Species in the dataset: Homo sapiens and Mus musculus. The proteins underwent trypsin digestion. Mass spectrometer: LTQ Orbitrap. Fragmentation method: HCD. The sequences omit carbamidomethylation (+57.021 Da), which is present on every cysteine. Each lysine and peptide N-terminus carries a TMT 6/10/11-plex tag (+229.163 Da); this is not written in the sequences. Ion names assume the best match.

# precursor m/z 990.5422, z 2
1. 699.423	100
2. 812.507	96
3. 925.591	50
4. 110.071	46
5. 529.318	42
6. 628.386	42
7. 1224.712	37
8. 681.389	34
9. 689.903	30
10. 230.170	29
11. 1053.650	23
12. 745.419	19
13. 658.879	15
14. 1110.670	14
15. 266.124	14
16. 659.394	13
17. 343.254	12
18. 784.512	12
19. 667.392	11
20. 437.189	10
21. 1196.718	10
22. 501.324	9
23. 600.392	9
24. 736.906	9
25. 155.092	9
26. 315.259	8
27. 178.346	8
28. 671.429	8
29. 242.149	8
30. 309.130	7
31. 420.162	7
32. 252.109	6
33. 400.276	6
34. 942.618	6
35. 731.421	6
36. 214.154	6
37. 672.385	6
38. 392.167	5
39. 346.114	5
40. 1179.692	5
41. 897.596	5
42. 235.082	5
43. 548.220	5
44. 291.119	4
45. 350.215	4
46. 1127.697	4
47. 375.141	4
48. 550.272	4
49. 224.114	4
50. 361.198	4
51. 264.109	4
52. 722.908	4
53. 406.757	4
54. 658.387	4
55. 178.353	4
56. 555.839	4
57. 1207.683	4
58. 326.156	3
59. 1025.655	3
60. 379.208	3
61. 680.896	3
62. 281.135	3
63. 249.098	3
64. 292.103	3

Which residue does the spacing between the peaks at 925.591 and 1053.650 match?
Observed difference: 128.059. Matching residue: glutamine (Q). Residue mass: 128.059.

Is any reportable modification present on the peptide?
None.

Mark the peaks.
mz,ion
110.071,imm(H)
214.154,internal LQ-CO
224.114,internal NH-CO
230.170,whole tag
242.149,internal LQ
252.109,internal NH
266.124,internal HQ
309.130,internal GNH
315.259,a1
343.254,b1
379.208,internal HQI
400.276,b2
437.189,internal QGNH
501.324,a3
529.318,b3
600.392,a4
628.386,b4
671.429,a5
672.385,b11-H2O^2+
681.389,b11^2+
699.423,b5
736.906,b12-NH3^2+
745.419,b12^2+
784.512,a6
812.507,b6
897.596,a7
925.591,b7
1025.655,a8
1053.650,b8
1110.670,b9
1196.718,a10
1207.683,b10-NH3
1224.712,b10

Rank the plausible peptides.
LGEVALLQGNHQIVEM, confident, 99%